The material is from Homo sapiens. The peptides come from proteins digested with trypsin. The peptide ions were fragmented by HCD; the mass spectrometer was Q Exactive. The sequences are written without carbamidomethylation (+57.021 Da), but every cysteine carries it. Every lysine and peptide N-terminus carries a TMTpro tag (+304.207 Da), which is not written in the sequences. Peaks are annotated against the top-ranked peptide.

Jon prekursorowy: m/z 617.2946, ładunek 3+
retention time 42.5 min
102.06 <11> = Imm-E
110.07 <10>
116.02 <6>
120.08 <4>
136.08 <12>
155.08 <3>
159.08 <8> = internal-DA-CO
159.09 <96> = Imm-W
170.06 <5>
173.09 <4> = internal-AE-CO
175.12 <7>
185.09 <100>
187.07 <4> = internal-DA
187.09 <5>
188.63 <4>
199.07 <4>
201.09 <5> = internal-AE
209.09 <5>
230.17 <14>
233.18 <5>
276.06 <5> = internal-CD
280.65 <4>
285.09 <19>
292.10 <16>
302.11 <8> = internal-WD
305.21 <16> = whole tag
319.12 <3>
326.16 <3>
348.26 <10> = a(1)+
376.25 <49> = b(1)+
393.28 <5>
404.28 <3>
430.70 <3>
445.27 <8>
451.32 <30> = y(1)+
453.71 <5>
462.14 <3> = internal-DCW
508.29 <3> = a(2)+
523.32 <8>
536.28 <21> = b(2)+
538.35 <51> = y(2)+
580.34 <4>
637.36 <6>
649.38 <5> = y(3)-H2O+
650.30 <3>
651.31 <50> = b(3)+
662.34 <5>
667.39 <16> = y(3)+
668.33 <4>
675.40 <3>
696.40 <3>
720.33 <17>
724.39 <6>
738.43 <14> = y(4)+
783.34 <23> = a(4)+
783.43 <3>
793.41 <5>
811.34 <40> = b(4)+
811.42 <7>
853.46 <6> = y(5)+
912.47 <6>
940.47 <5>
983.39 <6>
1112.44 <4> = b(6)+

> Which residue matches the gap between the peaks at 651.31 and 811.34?
The two peaks differ by 160.03; this matches cysteine (C) with carbamidomethylation, residue mass 160.03.

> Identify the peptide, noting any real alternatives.
ACDCWDAESK
Estimated confidence: almost certain, 99%

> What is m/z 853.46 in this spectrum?
The peak at m/z 853.46 is the ion y(5)+, which here means the last 5 residues (DAESK), charge 1+.

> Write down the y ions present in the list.
y1, y2, y3, y4 and y5.

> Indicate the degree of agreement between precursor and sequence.
Calculated m/z 617.2950 implies an error of -0.6 ppm.

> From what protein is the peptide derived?
Glycine--tRNA ligase (GARS1, P41250), residues 441 to 450.